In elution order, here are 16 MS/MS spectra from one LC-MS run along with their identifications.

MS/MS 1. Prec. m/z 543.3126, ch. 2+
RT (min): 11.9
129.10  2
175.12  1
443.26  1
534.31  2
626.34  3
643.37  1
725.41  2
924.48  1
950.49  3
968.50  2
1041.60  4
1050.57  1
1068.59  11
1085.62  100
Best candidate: NTKVPRNTR
Est. probability: 90%
Runners-up: -
Identified fragments: y1 = 175.12; y5 = 643.37; b4 = 443.26; y5-NH3 = 626.34; y6-NH3 = 725.41; precursor-H2O^2 = 534.31; precursor = 1085.62

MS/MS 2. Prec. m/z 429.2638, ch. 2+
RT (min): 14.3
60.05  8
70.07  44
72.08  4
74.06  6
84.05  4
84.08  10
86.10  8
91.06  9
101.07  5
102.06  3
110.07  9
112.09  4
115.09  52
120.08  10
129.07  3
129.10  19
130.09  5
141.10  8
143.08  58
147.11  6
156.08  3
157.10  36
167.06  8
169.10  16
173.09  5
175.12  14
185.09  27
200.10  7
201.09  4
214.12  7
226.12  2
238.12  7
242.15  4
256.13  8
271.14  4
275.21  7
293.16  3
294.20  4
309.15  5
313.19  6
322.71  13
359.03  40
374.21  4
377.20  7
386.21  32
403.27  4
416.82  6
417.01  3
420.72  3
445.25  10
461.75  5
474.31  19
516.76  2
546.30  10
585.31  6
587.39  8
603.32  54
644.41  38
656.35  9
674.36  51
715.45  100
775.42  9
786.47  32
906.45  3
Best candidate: AAAGLAQKK
Est. probability: 99%
Runners-up: -
Identified fragments: y1 = 147.11; y2 = 275.21; y3 = 403.27; y4 = 474.31; y5 = 587.39; y5^2 = 294.20; y6 = 644.41; y6^2 = 322.71; y7 = 715.45; y8 = 786.47; b2 = 143.08; b3 = 214.12; b4 = 271.14; y1-H2O = 129.10; y1-NH3 = 130.09; a2 = 115.09; int. AAG = 200.10; int. AGL = 242.15; int. LAQ = 313.19; imm Q-NH3 = 84.05; imm K-NH3 = 84.08; imm L/I = 86.10; imm Q = 101.07
Further peaks fit a co-eluting peptide: SPAGTAQAR [z=2] - y1 = 175.12; b2 = 185.09; b3 = 256.13; y3 = 374.21; y4 = 445.25; y5 = 546.30; y6 = 603.32; y7 = 674.36

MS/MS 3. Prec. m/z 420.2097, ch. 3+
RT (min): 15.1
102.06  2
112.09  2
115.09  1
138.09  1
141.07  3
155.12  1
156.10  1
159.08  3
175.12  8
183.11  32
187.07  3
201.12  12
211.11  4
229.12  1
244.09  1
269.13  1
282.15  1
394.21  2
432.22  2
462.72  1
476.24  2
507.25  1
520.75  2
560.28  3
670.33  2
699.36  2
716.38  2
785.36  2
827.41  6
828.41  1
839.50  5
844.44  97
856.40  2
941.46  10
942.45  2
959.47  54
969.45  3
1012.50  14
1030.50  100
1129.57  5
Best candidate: EVADGARQQER
Est. probability: 99%
Runners-up: -
Identified fragments: y1 = 175.12; y3 = 432.22; y4 = 560.28; y5 = 716.38; y6^2 = 394.21; y7 = 844.44; y8 = 959.47; y9 = 1030.50; y10 = 1129.57; b2 = 229.12; y5-NH3 = 699.36; y8-H2O = 941.46; y8-NH3 = 942.45; y9-H2O = 1012.50; y9-NH3^2 = 507.25; b2-H2O = 211.11; b3-H2O = 282.15; a1 = 102.06; a2 = 201.12; int. AD-CO = 159.08; int. AD = 187.07; int. ADG = 244.09; imm R-NH3 = 112.09

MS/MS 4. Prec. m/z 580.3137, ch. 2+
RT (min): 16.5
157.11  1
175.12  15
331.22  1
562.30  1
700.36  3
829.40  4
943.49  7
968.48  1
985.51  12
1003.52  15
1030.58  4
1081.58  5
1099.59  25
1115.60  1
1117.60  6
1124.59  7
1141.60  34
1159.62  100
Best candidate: ETARLEERR
Est. probability: 99%
Runners-up: -
Identified fragments: y1 = 175.12; y2 = 331.22; y8 = 1030.58; b6 = 700.36; b7 = 829.40; b8 = 985.51; y1-H2O = 157.11; b8-NH3 = 968.48; precursor = 1159.62

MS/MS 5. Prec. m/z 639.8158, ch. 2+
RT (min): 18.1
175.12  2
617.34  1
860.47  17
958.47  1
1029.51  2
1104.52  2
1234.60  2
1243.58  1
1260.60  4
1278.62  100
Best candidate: MTADSRSQVQR
Est. probability: 90%
Runners-up: -
Identified fragments: y1 = 175.12; y5 = 617.34; y7 = 860.47; b10 = 1104.52; y8-NH3 = 958.47; y9-NH3 = 1029.51; precursor = 1278.62

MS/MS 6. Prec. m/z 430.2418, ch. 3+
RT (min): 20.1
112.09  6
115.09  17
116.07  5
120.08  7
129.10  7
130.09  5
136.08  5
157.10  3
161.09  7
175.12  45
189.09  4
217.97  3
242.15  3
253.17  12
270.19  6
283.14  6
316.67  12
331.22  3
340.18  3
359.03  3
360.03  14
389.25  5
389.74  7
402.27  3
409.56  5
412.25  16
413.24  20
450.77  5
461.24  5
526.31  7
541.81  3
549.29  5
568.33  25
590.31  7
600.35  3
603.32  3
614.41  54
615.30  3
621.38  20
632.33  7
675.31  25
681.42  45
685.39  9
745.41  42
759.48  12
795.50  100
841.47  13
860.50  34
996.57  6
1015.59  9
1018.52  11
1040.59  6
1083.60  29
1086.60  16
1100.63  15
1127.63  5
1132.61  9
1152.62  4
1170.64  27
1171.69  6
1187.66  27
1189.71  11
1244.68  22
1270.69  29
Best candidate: TSSQRDLAVRR
Est. probability: 99%
Runners-up: -
Identified fragments: y1 = 175.12; y2 = 331.22; y5 = 614.41; y9 = 1100.63; y10 = 1187.66; b2 = 189.09; b6 = 675.31; y8-NH3 = 996.57; y9-NH3 = 1083.60; y9-H2O^2 = 541.81; y10-NH3 = 1170.64; b10-NH3^2 = 549.29; a2 = 161.09; imm R-NH3 = 112.09

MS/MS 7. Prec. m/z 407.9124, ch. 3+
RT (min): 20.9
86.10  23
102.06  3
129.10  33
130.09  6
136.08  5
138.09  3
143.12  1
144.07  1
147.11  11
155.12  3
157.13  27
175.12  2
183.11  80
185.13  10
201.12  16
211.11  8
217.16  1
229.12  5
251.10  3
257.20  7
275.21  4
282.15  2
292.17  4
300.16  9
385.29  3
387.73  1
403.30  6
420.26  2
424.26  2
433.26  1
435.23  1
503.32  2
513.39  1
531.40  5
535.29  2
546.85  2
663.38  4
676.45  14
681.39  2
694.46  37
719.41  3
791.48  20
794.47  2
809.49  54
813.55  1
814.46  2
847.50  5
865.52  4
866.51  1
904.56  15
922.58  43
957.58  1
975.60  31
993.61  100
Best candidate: EVALDYKKKK
Est. probability: 99%
Runners-up: -
Identified fragments: y1 = 147.11; y2 = 275.21; y3 = 403.30; y4 = 531.40; y5 = 694.46; y6 = 809.49; y7 = 922.58; y8 = 993.61; y9^2 = 546.85; b2 = 229.12; b3 = 300.16; y1-H2O = 129.10; y1-NH3 = 130.09; y2-H2O = 257.20; y3-H2O = 385.29; y4-H2O = 513.39; y6-H2O = 791.48; y7-H2O = 904.56; y8-H2O = 975.60; b2-H2O = 211.11; b3-H2O = 282.15; a1 = 102.06; a2 = 201.12; int. AL-CO = 157.13; int. AL = 185.13; int. YK = 292.17; int. YKK = 420.26; int. DYKK = 535.29; imm L/I = 86.10; imm Y = 136.08

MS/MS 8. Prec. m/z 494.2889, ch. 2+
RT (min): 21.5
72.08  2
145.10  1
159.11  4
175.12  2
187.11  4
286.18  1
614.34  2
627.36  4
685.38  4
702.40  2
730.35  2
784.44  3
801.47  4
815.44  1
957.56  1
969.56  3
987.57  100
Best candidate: SVVAGGRVSR
Est. probability: 90%
Runners-up: -
Identified fragments: y1 = 175.12; y7 = 702.40; y8 = 801.47; b2 = 187.11; b3 = 286.18; b7 = 627.36; y6-NH3 = 614.34; y7-NH3 = 685.38; y8-NH3 = 784.44; a2 = 159.11; precursor = 987.57; imm V = 72.08

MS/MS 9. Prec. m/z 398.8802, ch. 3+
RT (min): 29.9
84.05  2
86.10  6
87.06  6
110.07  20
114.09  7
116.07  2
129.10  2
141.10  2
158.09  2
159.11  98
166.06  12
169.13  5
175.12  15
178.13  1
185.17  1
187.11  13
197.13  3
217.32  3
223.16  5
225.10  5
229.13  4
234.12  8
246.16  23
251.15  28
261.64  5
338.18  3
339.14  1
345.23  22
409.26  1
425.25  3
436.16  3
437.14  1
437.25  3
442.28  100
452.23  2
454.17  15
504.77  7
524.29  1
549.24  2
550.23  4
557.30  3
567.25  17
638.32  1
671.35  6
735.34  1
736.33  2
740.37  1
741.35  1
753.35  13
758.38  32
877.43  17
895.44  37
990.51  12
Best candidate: SVIHSNDPVAR
Est. probability: 99%
Runners-up: -
Identified fragments: y1 = 175.12; y2 = 246.16; y3 = 345.23; y4 = 442.28; y5 = 557.30; y6 = 671.35; y7 = 758.38; y8 = 895.44; y9^2 = 504.77; b2 = 187.11; b4 = 437.25; b5 = 524.29; b6 = 638.32; b7 = 753.35; y1-NH3 = 158.09; y2-NH3 = 229.13; y4-NH3 = 425.25; y7-H2O = 740.37; y7-NH3 = 741.35; y8-H2O = 877.43; y9-H2O = 990.51; b7-H2O = 735.34; b7-NH3 = 736.33; a2 = 159.11; a4 = 409.26; int. PV-CO = 169.13; int. PV = 197.13; int. IH-CO = 223.16; int. HS = 225.10; int. IH = 251.15; int. IHS = 338.18; int. HSN = 339.14; int. IHSN = 452.23; int. HSND = 454.17; imm L/I = 86.10; imm N = 87.06; imm H = 110.07

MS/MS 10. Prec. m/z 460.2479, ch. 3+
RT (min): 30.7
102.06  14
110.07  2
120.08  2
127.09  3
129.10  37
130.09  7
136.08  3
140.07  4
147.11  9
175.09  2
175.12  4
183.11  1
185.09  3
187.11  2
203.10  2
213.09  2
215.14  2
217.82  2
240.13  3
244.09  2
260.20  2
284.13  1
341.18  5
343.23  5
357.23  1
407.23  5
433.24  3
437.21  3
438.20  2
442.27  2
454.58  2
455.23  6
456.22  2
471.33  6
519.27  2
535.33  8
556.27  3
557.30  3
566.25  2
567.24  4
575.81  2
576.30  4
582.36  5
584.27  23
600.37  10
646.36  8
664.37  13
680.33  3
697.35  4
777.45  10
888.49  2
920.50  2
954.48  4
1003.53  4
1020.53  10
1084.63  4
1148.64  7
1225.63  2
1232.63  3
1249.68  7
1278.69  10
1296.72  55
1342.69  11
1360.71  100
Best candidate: ETKNELEKM[+15.9949]LK
Est. probability: 99%
Runners-up: -
Identified fragments: y1 = 147.11; y2 = 260.20; y3 = 407.23; y4 = 535.33; y5 = 664.37; y6 = 777.45; y8 = 1020.53; y9 = 1148.64; y10 = 1249.68; b10 = 1232.63; y1-H2O = 129.10; y1-NH3 = 130.09; y3-CH4SO = 343.23; y4-CH4SO = 471.33; y5-CH4SO = 600.37; y5-H2O = 646.36; y7-H2O = 888.49; y8-NH3 = 1003.53; y9-CH4SO = 1084.63; b2-H2O = 213.09; b3-H2O = 341.18; b4-H2O = 455.23; b5-H2O = 584.27; b6-H2O = 697.35; b8-H2O = 954.48; a1 = 102.06; a2 = 203.10; precursor-NH3^3 = 454.58

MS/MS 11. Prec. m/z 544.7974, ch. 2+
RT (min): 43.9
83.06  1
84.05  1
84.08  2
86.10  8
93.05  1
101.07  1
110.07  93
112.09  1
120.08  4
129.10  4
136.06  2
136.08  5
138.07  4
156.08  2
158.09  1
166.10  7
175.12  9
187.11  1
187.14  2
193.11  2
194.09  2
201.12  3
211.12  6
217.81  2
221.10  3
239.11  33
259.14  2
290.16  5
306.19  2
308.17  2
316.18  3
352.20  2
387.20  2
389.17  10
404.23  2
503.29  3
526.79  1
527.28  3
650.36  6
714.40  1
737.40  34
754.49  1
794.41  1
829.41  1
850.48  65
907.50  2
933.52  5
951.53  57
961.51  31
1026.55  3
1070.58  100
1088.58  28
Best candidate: HTLSFVQTR
Est. probability: 99%
Runners-up: -
Identified fragments: y1 = 175.12; y3 = 404.23; y4 = 503.29; y5 = 650.36; y6 = 737.40; y7 = 850.48; y8 = 951.53; b2 = 239.11; b3 = 352.20; y1-NH3 = 158.09; y2-NH3 = 259.14; y3-NH3 = 387.20; y8-H2O = 933.52; b2-H2O = 221.10; a2 = 211.12; precursor = 1088.58; int. LS = 201.12; imm Q-NH3 = 84.05; imm L/I = 86.10; imm Q = 101.07; imm H = 110.07; imm R-NH3 = 112.09; imm F = 120.08

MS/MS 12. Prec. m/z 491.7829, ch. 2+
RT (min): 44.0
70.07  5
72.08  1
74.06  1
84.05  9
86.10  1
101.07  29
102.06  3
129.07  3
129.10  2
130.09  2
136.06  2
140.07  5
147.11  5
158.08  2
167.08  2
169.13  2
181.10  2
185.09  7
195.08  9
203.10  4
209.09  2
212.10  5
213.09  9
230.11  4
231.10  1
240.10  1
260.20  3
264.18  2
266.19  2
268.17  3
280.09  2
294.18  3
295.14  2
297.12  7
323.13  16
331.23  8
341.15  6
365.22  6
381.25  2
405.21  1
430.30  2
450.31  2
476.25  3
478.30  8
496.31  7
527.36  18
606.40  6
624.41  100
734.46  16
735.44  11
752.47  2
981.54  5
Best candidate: ETQPPVALK
Est. probability: 99%
Runners-up: -
Identified fragments: y1 = 147.11; y2 = 260.20; y3 = 331.23; y4 = 430.30; y5 = 527.36; y5^2 = 264.18; y6 = 624.41; y7 = 752.47; b2 = 231.10; y1-H2O = 129.10; y1-NH3 = 130.09; y7-NH3 = 735.44; b2-H2O = 213.09; b3-H2O = 341.15; a1 = 102.06; a2 = 203.10; int. TQ-H2O = 212.10; int. TQ = 230.11; int. PVA = 268.17; int. PPV = 294.18; int. PPVA = 365.22; int. PVAL = 381.25; int. PPVAL = 478.30; imm P = 70.07; imm V = 72.08; imm T = 74.06; imm E-H2O = 84.05; imm L/I = 86.10; imm Q = 101.07

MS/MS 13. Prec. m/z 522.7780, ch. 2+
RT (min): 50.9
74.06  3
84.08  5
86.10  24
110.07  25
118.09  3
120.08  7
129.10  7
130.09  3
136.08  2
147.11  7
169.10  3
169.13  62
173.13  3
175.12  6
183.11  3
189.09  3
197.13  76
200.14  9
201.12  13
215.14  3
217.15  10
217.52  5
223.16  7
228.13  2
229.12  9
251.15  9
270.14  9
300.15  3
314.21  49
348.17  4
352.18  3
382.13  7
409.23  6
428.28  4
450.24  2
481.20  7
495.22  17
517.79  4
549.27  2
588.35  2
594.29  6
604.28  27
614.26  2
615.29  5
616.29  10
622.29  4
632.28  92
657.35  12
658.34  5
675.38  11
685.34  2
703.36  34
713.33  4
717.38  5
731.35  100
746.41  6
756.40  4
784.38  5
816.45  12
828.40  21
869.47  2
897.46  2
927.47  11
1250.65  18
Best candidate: HLDEHVPVV
Est. probability: 99%
Runners-up: -
Identified fragments: y1 = 118.09; y2 = 217.15; y3 = 314.21; b2 = 251.15; b4 = 495.22; b5 = 632.28; b6 = 731.35; b7 = 828.40; b8 = 927.47; b3-H2O = 348.17; b5-H2O = 614.26; b6-H2O = 713.33; a2 = 223.16; a6 = 703.36; int. VP-CO = 169.13; int. VP = 197.13; int. LD-CO = 201.12; int. LD = 229.12; int. DEH = 382.13; int. DEHV = 481.20; imm L/I = 86.10; imm H = 110.07

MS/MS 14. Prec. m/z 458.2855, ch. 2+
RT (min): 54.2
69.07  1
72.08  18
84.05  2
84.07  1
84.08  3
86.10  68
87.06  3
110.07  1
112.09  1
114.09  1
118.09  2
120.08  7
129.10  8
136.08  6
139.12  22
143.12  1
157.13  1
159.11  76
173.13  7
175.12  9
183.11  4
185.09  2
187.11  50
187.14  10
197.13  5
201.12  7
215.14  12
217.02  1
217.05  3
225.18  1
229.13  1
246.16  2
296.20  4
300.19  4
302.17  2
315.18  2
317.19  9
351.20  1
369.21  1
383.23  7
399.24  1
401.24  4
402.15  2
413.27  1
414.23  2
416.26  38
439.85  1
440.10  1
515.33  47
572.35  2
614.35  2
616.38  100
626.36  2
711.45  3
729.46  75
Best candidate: SVITVVAAR
Est. probability: 99%
Runners-up: -
Identified fragments: y1 = 175.12; y2 = 246.16; y3 = 317.19; y4 = 416.26; y5 = 515.33; y6 = 616.38; y7 = 729.46; b2 = 187.11; b3 = 300.19; b4 = 401.24; y2-NH3 = 229.13; y4-NH3 = 399.24; y7-H2O = 711.45; b4-H2O = 383.23; a2 = 159.11; int. TV-CO = 173.13; int. TV-H2O = 183.11; int. IT-CO = 187.14; int. IT-H2O = 197.13; int. TV = 201.12; int. IT = 215.14; int. VITV = 413.27; imm V = 72.08; imm L/I = 86.10; imm R-NH3 = 112.09

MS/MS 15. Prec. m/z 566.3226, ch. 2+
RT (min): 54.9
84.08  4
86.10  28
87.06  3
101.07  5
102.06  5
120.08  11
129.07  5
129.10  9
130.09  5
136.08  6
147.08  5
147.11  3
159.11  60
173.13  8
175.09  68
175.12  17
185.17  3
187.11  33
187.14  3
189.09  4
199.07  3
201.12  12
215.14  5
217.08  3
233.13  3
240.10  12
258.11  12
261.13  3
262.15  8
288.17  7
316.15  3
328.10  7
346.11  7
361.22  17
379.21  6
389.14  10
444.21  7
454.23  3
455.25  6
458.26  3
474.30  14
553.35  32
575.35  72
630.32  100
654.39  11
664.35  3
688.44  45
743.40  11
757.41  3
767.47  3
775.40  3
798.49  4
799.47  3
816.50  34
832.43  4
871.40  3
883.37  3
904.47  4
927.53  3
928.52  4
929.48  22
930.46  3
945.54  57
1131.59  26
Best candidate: SVEQITIVSR
Est. probability: 99%
Runners-up: -
Identified fragments: y1 = 175.12; y2 = 262.15; y3 = 361.22; y4 = 474.30; y5 = 575.35; y6 = 688.44; y7 = 816.50; y8 = 945.54; b2 = 187.11; b3 = 316.15; b4 = 444.21; y7-H2O = 798.49; y7-NH3 = 799.47; y8-H2O = 927.53; y8-NH3 = 928.52; a2 = 159.11; int. IT-CO = 187.14; int. IT = 215.14; int. EQ-H2O = 240.10; int. EQ = 258.11; imm L/I = 86.10; imm Q = 101.07; imm E = 102.06

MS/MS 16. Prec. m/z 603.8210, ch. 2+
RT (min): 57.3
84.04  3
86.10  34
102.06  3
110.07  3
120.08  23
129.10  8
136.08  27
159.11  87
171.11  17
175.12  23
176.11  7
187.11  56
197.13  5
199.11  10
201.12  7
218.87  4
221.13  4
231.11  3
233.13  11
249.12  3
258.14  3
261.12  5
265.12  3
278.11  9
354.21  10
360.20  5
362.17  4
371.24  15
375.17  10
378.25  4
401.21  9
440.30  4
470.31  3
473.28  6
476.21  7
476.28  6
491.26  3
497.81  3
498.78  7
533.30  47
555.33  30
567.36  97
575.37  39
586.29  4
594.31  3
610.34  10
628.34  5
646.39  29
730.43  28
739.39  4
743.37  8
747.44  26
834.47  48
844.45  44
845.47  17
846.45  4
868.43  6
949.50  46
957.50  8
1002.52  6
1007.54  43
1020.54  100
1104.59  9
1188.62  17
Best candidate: SVADSTLGSLTR
Est. probability: 99%
Runners-up: -
Identified fragments: y1 = 175.12; y4 = 476.28; y5 = 533.30; y6 = 646.39; y7 = 747.44; y8 = 834.47; y9 = 949.50; y10 = 1020.54; b2 = 187.11; b3 = 258.14; y3-H2O = 371.24; y10-H2O = 1002.52; a2 = 159.11; int. VA = 171.11; int. SL = 201.12; imm L/I = 86.10
Further peaks fit a co-eluting peptide: TPYNYPVPVR [z=2] - b2 = 199.11; b3 = 362.17; y4 = 470.31; b4 = 476.21; y5 = 567.36; y6 = 730.43; y8 = 1007.54; y9 = 1104.59

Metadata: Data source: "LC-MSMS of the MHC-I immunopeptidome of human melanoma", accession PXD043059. The biological material was derived from Homo sapiens. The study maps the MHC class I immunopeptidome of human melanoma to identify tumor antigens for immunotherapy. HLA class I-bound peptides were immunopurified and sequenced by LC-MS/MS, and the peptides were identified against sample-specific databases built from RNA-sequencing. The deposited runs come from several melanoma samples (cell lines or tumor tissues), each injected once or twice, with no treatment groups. Conditions of this sample: extract: MHC class I immunoprecipitated peptides. Protease: none. Spectra from orbitrap.